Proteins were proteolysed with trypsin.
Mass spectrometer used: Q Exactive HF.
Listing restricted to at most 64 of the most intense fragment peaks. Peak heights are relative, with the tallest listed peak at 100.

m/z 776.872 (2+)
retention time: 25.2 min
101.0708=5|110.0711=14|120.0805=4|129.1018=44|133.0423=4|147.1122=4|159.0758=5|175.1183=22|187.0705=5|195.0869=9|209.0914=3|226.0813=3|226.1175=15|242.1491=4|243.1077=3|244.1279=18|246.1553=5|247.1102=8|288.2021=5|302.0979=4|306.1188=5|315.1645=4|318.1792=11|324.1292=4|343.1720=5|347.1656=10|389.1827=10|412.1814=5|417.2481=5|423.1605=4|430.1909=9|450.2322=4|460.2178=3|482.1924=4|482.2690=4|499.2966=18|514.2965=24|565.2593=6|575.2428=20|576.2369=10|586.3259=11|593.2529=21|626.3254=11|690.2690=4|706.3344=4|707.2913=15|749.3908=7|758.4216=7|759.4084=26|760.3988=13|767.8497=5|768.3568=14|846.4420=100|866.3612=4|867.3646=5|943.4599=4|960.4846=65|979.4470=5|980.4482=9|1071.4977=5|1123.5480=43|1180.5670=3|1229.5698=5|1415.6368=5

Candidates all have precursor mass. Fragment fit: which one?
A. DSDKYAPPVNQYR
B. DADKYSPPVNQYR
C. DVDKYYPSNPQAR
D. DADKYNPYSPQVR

The peptide is DADKYNPYSPQVR (D).

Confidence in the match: 99%
Peaks accounted for: 175.1183 is y1 | 499.2966 is y4 | 586.3259 is y5 | 749.3908 is y6 | 846.4420 is y7 | 960.4846 is y8 | 1123.5480 is y9 | 626.3254 is y10++ | 187.0705 is b2 | 302.0979 is b3 | 430.1909 is b4 | 593.2529 is b5 | 707.2913 is b6 | 482.2690 is y4-NH3 | 943.4599 is y8-NH3 | 412.1814 is b4-H2O | 575.2428 is b5-H2O | 690.2690 is b6-NH3 | 159.0758 is a2 | 565.2593 is a5 | 768.3568 is precursor-NH3++ | 226.1175 is int. PQ | 244.1279 is int. DK | 315.1645 is int. ADK | 101.0708 is immonium Q